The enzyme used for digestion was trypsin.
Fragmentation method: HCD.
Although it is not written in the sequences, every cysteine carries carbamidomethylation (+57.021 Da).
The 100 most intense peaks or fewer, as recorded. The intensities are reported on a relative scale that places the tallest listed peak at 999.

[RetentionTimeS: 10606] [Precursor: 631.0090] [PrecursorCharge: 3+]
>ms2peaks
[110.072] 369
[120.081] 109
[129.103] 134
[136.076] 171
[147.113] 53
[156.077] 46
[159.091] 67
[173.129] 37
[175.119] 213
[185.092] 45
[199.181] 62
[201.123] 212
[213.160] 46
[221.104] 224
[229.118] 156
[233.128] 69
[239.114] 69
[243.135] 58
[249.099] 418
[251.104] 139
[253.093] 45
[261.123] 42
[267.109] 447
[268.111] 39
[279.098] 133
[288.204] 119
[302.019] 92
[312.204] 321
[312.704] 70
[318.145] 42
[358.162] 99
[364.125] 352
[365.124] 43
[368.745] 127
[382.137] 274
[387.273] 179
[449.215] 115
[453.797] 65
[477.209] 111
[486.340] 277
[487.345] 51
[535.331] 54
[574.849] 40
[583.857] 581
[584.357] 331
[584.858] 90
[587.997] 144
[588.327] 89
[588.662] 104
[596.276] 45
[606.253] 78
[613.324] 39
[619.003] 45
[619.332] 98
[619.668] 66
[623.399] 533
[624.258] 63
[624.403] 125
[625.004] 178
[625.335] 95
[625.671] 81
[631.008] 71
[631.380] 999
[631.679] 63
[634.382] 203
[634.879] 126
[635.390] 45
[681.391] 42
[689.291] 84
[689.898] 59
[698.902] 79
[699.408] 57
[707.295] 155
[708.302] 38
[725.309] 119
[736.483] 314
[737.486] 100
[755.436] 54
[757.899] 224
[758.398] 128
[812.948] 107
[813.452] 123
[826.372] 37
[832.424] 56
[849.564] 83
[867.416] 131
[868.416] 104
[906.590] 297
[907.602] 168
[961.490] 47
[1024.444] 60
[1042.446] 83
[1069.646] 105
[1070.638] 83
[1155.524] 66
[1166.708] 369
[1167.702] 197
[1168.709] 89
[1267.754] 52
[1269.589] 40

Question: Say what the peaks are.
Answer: immonium H = 110.072, immonium Y = 136.076, y(1)+ = 175.119, internal DI-CO = 201.123, internal VI = 213.160, internal DI = 229.118, internal PY-CO = 233.128, a(2)+ = 239.114, internal IE = 243.135, b(2)-H2O+ = 249.099, internal HD = 253.093, internal PY = 261.123, b(2)+ = 267.109, b(2)+ isotope = 268.111, y(2)+ = 288.204, y(5)++ = 312.204, y(5)++ isotope = 312.704, internal PYG = 318.145, internal DIE = 358.162, b(3)-H2O+ = 364.125, y(6)++ = 368.745, b(3)+ = 382.137, y(3)+ = 387.273, y(8)++ = 453.797, b(4)-H2O+ = 477.209, y(4)+ = 486.340, y(4)+ isotope = 487.345, y(9)++ = 535.331, y(10)++ = 583.857, y(10)++ isotope = 584.357, y(10)++ 2nd isotope = 584.858, y(15)+++ = 587.997, y(15)+++ isotope = 588.327, y(15)+++ 2nd isotope = 588.662, b(5)-H2O+ = 606.253, y(5)+ = 623.399, b(5)+ = 624.258, y(5)+ isotope = 624.403, prec-H2O+++ = 625.004, prec-H2O+++ isotope = 625.335, prec-H2O+++ 2nd isotope = 625.671, prec+++ = 631.008, y(11)++ = 634.382, y(11)++ isotope = 634.879, y(12)-H2O++ = 689.898, y(12)++ = 698.902, y(12)++ isotope = 699.408, b(6)-H2O+ = 707.295, b(6)-H2O+ isotope = 708.302, b(6)+ = 725.309, y(6)+ = 736.483, y(6)+ isotope = 737.486, y(13)++ = 755.436, y(14)++ = 812.948, y(14)++ isotope = 813.452, y(7)+ = 849.564, y(8)+ = 906.590, y(8)+ isotope = 907.602, b(9)-H2O+ = 1024.444, b(9)+ = 1042.446, y(9)+ = 1069.646, b(10)+ = 1155.524, y(10)+ = 1166.708, y(10)+ isotope = 1167.702, y(10)+ 2nd isotope = 1168.709, y(11)+ = 1267.754

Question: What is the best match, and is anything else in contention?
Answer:
  EHDIETPYGLLHVVIR (prob. 0.99)